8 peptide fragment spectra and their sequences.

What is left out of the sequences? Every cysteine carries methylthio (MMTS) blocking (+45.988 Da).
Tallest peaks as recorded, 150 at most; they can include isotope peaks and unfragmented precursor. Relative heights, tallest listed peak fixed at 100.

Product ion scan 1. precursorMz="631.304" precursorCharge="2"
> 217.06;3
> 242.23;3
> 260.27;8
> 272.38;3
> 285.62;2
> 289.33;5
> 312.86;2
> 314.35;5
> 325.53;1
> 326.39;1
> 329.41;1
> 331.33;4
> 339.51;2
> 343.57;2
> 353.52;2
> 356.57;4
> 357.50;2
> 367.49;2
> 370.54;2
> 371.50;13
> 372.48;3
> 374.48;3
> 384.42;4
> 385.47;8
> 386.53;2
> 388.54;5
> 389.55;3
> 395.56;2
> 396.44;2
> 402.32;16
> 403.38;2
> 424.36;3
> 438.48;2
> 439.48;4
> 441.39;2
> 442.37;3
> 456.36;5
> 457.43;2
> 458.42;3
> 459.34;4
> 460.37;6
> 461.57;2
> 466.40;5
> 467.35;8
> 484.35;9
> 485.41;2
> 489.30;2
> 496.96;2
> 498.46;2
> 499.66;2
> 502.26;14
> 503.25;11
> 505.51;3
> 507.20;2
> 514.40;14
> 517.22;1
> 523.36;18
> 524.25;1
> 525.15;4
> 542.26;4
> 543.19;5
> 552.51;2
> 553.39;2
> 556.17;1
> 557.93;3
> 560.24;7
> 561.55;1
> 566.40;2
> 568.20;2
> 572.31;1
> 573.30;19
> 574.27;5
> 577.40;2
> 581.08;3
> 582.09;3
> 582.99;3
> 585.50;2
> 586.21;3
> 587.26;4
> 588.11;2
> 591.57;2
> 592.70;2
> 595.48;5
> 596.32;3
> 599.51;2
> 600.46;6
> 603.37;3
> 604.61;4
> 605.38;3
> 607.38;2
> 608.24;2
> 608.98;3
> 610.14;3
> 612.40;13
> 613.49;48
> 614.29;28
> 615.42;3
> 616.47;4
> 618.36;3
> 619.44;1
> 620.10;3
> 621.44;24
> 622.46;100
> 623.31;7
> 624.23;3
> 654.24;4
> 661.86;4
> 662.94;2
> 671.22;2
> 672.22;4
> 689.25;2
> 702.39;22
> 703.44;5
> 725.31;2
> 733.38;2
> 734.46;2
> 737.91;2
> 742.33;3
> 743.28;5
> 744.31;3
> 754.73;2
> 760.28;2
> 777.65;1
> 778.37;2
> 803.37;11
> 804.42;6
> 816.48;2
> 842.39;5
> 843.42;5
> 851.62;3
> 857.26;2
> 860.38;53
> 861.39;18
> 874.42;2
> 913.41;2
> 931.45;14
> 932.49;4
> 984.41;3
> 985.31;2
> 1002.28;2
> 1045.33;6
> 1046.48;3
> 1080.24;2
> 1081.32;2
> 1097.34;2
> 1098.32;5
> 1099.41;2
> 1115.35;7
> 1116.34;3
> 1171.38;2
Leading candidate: TDNAGTEANQIK 99%
Explained intensity: 46%
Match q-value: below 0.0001
Source protein: La-related protein 1 (BEMITA_LOCUS5467, A0A9P0CB05)
Location: 674-685
Order not fixed by the main ion series: T1-D2, N9-Q10, I11-K12
Fragment annotation: 217.06 (b2); 260.27 (y2); 402.32 (y7^2 or b4); 484.35 (y4-18); 485.41 (y4-18+i); 502.26 (y4); 514.40 (y10-18^2); 523.36 (y10^2); 542.26 (b6-18); 543.19 (b6-17); 560.24 (b6); 573.30 (y5); 574.27 (y5+i); 622.46 (precursor-18^2); 671.22 (b7-18); 672.22 (b7-17); 689.25 (b7); 702.39 (y6); 703.44 (y6+i); 742.33 (b8-18); 743.28 (b8-17); 744.31 (b8-17+i); 760.28 (b8); 803.37 (y7); 804.42 (y7+i); 842.39 (y8-18); 843.42 (y8-17); 860.38 (y8); 861.39 (y8+i); 931.45 (y9); 932.49 (y9+i); 984.41 (b10-18)

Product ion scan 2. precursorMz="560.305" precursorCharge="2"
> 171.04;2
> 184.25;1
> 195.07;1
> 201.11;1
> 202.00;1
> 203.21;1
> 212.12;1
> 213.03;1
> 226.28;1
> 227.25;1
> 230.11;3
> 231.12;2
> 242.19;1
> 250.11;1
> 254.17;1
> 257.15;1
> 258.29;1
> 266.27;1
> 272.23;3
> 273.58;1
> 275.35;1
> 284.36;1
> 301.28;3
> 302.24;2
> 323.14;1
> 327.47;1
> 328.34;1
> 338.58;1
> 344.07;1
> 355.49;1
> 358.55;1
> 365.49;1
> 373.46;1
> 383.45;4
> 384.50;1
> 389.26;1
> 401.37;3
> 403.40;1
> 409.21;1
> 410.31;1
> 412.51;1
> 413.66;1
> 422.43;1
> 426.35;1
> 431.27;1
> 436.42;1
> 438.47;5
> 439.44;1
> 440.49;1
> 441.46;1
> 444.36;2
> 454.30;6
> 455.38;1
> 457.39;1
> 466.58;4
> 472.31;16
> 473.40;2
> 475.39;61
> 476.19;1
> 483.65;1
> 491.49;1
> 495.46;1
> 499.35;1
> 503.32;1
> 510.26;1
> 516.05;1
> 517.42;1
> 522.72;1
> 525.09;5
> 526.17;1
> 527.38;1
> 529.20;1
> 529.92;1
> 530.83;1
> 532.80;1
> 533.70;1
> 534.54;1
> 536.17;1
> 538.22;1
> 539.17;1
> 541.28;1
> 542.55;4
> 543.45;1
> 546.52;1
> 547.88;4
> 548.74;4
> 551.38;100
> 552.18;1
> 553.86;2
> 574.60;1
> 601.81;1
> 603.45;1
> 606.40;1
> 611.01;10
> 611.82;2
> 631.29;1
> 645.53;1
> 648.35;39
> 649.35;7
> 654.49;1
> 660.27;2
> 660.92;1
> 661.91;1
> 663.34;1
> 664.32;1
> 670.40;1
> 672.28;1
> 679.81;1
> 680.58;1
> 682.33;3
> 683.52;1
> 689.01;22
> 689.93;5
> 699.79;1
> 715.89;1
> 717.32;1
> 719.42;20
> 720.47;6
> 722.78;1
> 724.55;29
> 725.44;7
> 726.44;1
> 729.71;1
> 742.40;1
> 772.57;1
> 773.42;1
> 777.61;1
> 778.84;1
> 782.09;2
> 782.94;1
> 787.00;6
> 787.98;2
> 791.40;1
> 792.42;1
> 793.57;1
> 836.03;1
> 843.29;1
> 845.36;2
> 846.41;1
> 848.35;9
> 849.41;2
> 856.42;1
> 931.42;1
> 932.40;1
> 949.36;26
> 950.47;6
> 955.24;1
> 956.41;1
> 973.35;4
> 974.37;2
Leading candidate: AVTEAPIYQK 99%
Explained intensity: 45%
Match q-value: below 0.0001
Source protein: Tumor protein D54 (BEMITA_LOCUS809, A0A9N9ZWY2)
Location: 280-289
Order not fixed by the main ion series: A1-V2, P6-I7
Fragment annotation: 171.04 (b2); 272.23 (b3); 401.37 (b4); 438.47 (y3); 439.44 (y3+i); 454.30 (b5-18); 455.38 (b5-18+i); 472.31 (b5); 473.40 (b5+i); 475.39 (y8^2); 648.35 (y5); 649.35 (y5+i); 682.33 (b7); 683.52 (b7+i); 719.42 (y6); 720.47 (y6+i); 845.36 (b8); 846.41 (b8+i); 848.35 (y7); 849.41 (y7+i); 949.36 (y8); 950.47 (y8+i); 973.35 (b9); 974.37 (b9+i)

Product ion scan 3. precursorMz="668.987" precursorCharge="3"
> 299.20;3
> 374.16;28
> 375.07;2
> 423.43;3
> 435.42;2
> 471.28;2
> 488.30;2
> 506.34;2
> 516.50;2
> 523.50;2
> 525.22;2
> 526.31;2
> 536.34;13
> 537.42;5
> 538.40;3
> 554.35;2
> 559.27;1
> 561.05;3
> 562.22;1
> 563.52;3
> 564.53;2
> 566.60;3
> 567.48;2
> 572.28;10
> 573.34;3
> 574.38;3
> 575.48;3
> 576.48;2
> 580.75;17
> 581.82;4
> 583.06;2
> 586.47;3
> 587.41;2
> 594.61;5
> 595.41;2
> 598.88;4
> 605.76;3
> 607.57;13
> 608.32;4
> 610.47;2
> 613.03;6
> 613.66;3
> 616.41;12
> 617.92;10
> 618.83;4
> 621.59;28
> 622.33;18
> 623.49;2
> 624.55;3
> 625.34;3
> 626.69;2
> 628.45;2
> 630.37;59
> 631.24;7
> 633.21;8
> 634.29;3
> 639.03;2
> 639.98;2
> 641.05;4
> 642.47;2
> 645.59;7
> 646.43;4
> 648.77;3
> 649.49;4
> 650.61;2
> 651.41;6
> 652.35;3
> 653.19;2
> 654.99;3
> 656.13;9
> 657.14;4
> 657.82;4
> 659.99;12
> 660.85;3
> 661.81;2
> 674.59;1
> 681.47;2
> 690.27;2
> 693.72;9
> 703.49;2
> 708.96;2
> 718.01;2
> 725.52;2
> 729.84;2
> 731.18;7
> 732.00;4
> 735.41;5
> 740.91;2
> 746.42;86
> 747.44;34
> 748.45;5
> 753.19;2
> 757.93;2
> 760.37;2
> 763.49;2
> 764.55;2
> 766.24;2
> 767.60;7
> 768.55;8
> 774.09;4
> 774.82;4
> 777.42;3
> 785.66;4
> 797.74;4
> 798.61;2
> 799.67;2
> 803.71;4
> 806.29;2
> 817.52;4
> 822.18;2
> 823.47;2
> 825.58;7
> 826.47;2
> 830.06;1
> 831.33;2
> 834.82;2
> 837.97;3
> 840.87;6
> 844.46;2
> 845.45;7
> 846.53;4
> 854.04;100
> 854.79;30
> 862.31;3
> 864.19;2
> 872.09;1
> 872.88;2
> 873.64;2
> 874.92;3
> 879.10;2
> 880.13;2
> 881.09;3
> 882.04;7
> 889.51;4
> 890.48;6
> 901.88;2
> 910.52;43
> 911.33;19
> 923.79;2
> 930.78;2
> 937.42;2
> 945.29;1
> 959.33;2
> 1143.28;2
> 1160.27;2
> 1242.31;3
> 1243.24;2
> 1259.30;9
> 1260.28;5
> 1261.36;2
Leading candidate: ANIGDCHAM[+15.9949]GQVPITFIR 99%
Explained intensity: 48%
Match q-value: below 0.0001
Source protein: alanine transaminase (BEMITA_LOCUS6009, A0A9P0A6W7)
Location: 103-120
Order not fixed by the main ion series: A1-N2, G4-C6, H7-Q11, T15-R18
Fragment annotation: 299.20 (b3); 374.16 (y6^2); 536.34 (y4); 537.42 (y4+i); 580.75 (b11^2); 607.57 (y16^3); 621.59 (b12-18^2 or b12-17^2); 630.37 (b12^2); 649.49 (y5); 650.61 (y5+i); 693.72 (y12^2); 746.42 (y6); 747.44 (y6+i); 854.04 (y15^2); 910.52 (y16^2); 1259.30 (b12); 1260.28 (b12+i)

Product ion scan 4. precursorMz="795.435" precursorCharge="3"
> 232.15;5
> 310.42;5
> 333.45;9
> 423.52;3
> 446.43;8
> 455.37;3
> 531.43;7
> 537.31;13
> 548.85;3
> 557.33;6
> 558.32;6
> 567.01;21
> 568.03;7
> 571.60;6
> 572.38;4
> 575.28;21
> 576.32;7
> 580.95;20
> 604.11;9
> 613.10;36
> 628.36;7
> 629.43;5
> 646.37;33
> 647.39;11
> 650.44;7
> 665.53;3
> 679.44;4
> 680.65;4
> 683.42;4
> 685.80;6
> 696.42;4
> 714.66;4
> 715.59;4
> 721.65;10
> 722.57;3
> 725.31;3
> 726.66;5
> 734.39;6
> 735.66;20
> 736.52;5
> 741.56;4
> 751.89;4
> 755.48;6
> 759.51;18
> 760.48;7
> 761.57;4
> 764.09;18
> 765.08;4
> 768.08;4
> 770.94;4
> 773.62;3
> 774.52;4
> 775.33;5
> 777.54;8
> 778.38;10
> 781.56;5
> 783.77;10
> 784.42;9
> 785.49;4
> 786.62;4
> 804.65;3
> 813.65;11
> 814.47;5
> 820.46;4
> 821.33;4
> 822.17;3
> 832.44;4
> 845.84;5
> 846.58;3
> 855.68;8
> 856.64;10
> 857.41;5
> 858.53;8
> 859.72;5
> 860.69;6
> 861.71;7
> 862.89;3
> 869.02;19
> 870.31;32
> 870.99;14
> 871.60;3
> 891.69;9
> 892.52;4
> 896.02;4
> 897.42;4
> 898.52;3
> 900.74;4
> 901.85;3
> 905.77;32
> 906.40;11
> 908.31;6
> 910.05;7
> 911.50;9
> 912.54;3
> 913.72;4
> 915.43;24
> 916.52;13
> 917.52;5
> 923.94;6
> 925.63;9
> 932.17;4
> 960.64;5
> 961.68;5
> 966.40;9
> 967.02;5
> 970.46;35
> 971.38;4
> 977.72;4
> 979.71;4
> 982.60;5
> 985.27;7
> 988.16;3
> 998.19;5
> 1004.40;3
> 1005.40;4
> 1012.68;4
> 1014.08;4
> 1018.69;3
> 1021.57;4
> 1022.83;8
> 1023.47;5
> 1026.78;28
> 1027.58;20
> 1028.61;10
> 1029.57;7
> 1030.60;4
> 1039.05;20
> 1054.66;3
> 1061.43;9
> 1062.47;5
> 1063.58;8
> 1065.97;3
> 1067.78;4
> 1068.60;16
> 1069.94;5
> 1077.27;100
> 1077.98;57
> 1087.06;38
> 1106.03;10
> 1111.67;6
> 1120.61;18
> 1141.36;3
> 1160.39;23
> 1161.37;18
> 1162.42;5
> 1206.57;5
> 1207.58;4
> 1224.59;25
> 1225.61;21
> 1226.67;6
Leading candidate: VHGWTYLM[+15.9949]GVPVLGVLAELTGR 98%
Explained intensity: 41%
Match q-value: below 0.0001
Source protein: Pyruvate dehydrogenase E1 component subunit alpha (BEMITA_LOCUS6474, A0A9P0F3K3)
Location: 125-146
Order not fixed by the main ion series: V1-M8, P11-L13
Fragment annotation: 232.15 (y2); 575.28 (y5); 576.32 (y5+i); 580.95 (b10^2); 613.10 (y12^2); 646.37 (y6); 647.39 (y6+i); 735.66 (b13^2); 759.51 (y7); 760.48 (y7+i); 764.09 (b14^2); 813.65 (b15^2); 870.31 (b16^2); 905.77 (b17^2); 915.43 (y9); 916.52 (y9+i); 970.46 (b18^2); 1004.40 (b8); 1026.78 (b19^2); 1061.43 (b9); 1062.47 (b9+i); 1077.27 (b20^2); 1106.03 (b21^2); 1160.39 (b10); 1161.37 (b10+i); 1224.59 (y12); 1225.61 (y12+i)

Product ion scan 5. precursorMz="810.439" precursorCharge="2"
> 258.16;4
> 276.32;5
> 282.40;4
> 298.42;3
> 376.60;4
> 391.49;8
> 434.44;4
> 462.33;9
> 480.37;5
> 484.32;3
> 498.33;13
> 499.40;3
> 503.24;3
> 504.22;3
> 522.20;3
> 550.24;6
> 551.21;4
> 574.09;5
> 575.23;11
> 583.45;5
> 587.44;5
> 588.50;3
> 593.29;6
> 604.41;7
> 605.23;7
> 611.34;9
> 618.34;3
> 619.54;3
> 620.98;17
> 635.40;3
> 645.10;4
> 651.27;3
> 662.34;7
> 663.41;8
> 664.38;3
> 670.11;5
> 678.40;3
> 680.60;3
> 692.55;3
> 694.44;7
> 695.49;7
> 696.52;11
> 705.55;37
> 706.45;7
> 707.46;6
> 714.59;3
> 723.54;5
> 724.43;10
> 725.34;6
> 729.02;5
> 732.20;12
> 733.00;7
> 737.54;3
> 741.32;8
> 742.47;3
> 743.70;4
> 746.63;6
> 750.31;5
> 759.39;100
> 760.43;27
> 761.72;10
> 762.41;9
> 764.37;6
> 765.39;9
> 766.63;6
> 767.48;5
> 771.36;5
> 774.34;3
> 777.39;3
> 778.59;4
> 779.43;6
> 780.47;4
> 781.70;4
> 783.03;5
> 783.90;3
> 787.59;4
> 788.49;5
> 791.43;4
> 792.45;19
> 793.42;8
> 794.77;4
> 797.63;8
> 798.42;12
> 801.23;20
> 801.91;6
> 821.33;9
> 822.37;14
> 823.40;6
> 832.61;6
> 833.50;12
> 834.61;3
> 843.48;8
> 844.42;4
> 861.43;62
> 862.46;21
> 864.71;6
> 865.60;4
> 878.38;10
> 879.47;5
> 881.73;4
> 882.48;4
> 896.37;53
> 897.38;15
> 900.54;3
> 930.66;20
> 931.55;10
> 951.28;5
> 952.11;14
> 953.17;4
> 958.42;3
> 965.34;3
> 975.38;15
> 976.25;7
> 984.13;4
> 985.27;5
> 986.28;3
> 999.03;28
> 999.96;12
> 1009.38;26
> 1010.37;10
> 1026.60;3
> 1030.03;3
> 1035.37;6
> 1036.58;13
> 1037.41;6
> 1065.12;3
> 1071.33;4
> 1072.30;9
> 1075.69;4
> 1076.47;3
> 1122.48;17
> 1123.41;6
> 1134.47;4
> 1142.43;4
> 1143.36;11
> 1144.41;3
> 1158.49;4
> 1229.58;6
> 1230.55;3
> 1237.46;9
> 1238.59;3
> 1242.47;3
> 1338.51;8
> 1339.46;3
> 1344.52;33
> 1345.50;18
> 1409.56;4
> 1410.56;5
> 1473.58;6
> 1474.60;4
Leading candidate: PLATDLLHPSLADEK 99%
Explained intensity: 46%
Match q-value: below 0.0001
Source protein: 40S ribosomal protein S27 (BEMITA_LOCUS10409, A0A9P0CBG3)
Location: 2-16
Order not fixed by the main ion series: P1-L2, A3-T4
Fragment annotation: 462.33 (y4); 498.33 (b5); 499.40 (b5+i); 575.23 (y5); 593.29 (b6-18); 611.34 (b6); 662.34 (y6); 705.55 (y13^2); 724.43 (b7); 725.34 (b7+i); 741.32 (y7-18); 742.47 (y7-18+i); 759.39 (y7); 760.43 (y7+i); 801.23 (precursor-18^2); 843.48 (b8-18); 844.42 (b8-18+i); 861.43 (b8); 862.46 (b8+i); 878.38 (y8-18); 896.37 (y8); 897.38 (y8+i); 958.42 (b9); 1009.38 (y9); 1010.37 (y9+i); 1122.48 (y10); 1123.41 (y10+i); 1158.49 (b11); 1229.58 (b12); 1230.55 (b12+i); 1237.46 (y11); 1238.59 (y11+i); 1344.52 (b13); 1345.50 (b13+i); 1409.56 (y13); 1473.58 (b14); 1474.60 (b14+i)

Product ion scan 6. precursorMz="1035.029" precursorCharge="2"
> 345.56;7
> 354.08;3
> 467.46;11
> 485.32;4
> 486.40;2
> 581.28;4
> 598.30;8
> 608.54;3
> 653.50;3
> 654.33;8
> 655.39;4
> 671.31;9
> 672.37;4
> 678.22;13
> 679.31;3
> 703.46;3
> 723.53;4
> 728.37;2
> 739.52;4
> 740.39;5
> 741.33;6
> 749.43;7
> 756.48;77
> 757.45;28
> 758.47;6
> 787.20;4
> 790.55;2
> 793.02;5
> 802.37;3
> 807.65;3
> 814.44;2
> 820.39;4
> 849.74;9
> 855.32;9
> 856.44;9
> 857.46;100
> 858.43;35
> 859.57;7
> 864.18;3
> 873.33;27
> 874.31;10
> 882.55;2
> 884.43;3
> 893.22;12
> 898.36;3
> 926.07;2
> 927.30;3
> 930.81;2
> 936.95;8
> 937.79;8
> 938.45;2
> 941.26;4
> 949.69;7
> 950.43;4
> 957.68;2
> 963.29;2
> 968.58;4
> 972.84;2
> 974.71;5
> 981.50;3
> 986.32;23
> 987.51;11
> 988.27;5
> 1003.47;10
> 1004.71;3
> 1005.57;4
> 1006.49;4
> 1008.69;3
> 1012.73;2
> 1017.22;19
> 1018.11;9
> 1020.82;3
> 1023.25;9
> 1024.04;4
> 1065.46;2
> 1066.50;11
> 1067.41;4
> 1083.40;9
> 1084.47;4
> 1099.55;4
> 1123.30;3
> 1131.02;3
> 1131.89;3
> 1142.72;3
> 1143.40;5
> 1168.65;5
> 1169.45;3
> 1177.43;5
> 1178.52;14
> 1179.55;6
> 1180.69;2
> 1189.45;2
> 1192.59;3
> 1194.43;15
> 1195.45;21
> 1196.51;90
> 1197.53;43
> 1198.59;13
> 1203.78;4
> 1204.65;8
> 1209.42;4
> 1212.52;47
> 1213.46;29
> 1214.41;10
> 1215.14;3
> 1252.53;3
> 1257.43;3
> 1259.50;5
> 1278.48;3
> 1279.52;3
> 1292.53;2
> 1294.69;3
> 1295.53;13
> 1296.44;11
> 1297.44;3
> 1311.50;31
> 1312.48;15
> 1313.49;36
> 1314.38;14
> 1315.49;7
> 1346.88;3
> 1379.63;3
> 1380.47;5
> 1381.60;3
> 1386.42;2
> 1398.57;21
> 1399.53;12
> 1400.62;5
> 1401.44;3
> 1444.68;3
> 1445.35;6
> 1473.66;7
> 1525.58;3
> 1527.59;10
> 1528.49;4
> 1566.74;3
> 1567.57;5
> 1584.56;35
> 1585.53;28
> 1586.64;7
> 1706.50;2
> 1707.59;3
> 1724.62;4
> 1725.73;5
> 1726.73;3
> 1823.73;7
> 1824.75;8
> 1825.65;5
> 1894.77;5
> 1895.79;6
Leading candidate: AVNSIGESDPLETPNSIVAR 99%
Explained intensity: 66%
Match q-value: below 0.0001
Source protein: non-specific serine/threonine protein kinase (BEMITA_LOCUS13833, A0A9P0AP93)
Location: 5441-5460
Order not fixed by the main ion series: A1-N3, P14-I17
Fragment annotation: 354.08 (b4-18); 654.33 (b7-17); 655.39 (b7-17+i); 671.31 (b7); 672.37 (b7+i); 741.33 (b8-17); 756.48 (y7); 757.45 (y7+i); 849.74 (y16^2); 855.32 (b9-18); 857.46 (y8); 858.43 (y8+i); 873.33 (b9); 874.31 (b9+i); 893.22 (y17^2); 986.32 (y9); 987.51 (y9+i); 1065.46 (b11-18); 1066.50 (b11-17); 1067.41 (b11-17+i); 1083.40 (b11); 1084.47 (b11+i); 1099.55 (y10); 1178.52 (y11-18); 1194.43 (b12-18); 1195.45 (b12-17); 1196.51 (y11); 1197.53 (y11+i); 1212.52 (b12); 1213.46 (b12+i); 1295.53 (b13-18); 1311.50 (y12); 1312.48 (y12+i); 1313.49 (b13); 1314.38 (b13+i); 1398.57 (y13); 1399.53 (y13+i); 1527.59 (y14); 1528.49 (y14+i); 1584.56 (y15); 1585.53 (y15+i); 1707.59 (b17-17); 1724.62 (b17); 1725.73 (b17+i); 1823.73 (b18); 1824.75 (b18+i); 1894.77 (b19); 1895.79 (b19+i)

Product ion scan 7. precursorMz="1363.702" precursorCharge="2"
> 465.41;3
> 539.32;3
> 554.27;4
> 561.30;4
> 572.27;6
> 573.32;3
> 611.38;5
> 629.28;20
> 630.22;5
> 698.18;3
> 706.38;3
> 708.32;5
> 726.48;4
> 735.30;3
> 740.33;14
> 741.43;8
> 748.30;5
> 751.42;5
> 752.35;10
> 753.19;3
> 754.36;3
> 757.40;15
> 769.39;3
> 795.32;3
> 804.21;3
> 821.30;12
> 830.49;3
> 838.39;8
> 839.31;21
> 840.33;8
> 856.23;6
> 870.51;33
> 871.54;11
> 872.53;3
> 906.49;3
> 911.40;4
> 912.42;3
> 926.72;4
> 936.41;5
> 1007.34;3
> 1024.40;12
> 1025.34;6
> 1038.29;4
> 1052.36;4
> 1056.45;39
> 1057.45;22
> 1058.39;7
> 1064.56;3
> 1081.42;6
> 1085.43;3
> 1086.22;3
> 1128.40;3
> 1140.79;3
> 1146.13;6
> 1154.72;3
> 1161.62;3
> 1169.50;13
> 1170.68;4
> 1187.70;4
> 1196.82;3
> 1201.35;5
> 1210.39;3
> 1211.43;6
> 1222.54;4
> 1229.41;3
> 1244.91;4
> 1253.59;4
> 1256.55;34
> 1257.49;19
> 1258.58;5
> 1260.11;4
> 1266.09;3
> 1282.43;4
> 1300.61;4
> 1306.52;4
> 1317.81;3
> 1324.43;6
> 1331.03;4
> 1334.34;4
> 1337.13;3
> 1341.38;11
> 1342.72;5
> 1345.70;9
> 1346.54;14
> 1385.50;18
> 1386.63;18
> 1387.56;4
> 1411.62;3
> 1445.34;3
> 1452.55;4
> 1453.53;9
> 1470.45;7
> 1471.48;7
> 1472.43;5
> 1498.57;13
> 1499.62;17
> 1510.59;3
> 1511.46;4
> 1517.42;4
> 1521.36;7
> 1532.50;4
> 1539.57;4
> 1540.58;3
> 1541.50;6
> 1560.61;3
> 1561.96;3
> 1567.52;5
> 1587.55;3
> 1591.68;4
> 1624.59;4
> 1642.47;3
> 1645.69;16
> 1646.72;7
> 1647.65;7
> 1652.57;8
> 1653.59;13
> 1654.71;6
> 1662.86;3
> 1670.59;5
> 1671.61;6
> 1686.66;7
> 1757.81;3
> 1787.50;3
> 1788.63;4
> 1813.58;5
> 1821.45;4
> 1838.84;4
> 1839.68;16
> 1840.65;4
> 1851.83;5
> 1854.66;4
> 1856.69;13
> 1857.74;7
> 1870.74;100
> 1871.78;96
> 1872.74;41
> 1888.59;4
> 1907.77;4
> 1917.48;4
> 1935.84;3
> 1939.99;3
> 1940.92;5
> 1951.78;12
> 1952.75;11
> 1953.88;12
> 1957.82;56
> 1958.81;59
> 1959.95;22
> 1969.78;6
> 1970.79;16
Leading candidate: YGNTYGLSPQFLESLWIQGPLTNK 99%
Explained intensity: 62%
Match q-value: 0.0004
Source protein: RRM domain-containing protein (BEMITA_LOCUS9168, A0A9P0ADK5)
Location: 176-199
Order not fixed by the main ion series: Y1-L7, P9-Q10, P20-K24
Fragment annotation: 554.27 (y5-18); 572.27 (y5); 573.32 (y5+i); 629.28 (y6); 630.22 (y6+i); 740.33 (y7-17); 741.43 (y7-17+i); 752.35 (b7-17); 753.19 (b7-17+i); 757.40 (y7); 839.31 (b8-17); 840.33 (b8-17+i); 856.23 (b8); 870.51 (y8); 871.54 (y8+i); 1056.45 (y9); 1057.45 (y9+i); 1081.42 (b10); 1169.50 (y10); 1170.68 (y10+i); 1210.39 (b11-18); 1211.43 (b11-17); 1256.55 (y11); 1257.49 (y11+i); 1324.43 (b12-17); 1341.38 (b12); 1385.50 (y12); 1386.63 (y12+i); 1452.55 (b13-18); 1453.53 (b13-17); 1470.45 (b13); 1471.48 (b13+i); 1498.57 (y13); 1539.57 (b14-18); 1645.69 (y14); 1646.72 (y14+i); 1652.57 (b15-18); 1653.59 (b15-17); 1654.71 (b15-17+i); 1670.59 (b15); 1671.61 (b15+i); 1839.68 (b16-17); 1840.65 (b16-17+i); 1856.69 (b16); 1857.74 (b16+i); 1870.74 (y16); 1871.78 (y16+i); 1951.78 (b17-18); 1957.82 (y17); 1958.81 (y17+i); 1969.78 (b17)

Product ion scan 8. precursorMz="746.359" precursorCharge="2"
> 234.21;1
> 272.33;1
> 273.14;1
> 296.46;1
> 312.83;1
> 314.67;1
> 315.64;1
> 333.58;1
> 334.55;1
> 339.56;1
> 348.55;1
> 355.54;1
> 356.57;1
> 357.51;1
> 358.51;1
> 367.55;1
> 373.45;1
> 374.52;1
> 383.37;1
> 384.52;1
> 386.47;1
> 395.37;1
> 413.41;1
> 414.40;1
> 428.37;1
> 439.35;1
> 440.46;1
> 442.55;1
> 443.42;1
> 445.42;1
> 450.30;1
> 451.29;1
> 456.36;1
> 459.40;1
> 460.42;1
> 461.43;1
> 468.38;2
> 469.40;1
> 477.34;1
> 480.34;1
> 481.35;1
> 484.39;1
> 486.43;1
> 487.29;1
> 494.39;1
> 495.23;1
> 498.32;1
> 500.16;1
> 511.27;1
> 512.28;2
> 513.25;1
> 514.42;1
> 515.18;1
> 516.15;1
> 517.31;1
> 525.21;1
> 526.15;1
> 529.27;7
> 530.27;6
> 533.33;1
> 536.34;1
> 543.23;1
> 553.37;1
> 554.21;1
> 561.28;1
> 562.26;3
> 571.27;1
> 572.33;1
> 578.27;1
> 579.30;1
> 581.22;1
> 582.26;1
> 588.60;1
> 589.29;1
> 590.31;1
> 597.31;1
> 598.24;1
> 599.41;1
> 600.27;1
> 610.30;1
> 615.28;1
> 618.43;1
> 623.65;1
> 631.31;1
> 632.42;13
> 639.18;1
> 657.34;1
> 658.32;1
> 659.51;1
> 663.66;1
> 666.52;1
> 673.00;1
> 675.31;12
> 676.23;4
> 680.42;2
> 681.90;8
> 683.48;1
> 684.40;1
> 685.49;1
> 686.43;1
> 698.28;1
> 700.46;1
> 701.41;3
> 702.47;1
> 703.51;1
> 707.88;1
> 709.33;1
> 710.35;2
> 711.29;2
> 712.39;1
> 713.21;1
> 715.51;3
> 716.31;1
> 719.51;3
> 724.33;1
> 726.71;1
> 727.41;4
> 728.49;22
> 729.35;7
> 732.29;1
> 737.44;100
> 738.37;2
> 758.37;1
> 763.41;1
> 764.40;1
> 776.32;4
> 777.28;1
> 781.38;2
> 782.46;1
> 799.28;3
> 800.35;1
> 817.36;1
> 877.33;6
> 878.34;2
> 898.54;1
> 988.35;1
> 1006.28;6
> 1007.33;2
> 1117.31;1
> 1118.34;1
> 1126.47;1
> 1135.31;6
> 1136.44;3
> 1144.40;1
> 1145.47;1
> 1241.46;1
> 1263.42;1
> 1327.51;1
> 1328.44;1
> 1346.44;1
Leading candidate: EVKEETTPTENSK 99%
Explained intensity: 53%
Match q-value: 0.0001
Source protein: Thioredoxin-like fold domain-containing protein (BEMITA_LOCUS5156, A0A9P0A7T7)
Location: 15-27
Order not fixed by the main ion series: P8-K13
Fragment annotation: 468.38 (b4-18); 469.40 (b4-18+i); 632.42 (y11^2); 675.31 (y6); 676.23 (y6+i); 681.90 (y12^2); 737.44 (precursor-18^2); 776.32 (y7); 777.28 (y7+i); 799.28 (b7-18); 800.35 (b7-18+i); 877.33 (y8); 878.34 (y8+i); 1006.28 (y9); 1007.33 (y9+i); 1135.31 (y10); 1136.44 (y10+i)

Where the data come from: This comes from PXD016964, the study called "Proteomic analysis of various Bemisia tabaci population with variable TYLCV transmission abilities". organism=Bemisia tabaci. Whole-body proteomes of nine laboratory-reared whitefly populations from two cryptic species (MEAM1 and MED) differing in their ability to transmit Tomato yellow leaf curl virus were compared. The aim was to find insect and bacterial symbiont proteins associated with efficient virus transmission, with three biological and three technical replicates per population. Protein digestion was performed with trypsin. MS used: LTQ Orbitrap Velos. Fragments were measured at unit resolution, so match them within 0.5 m/z.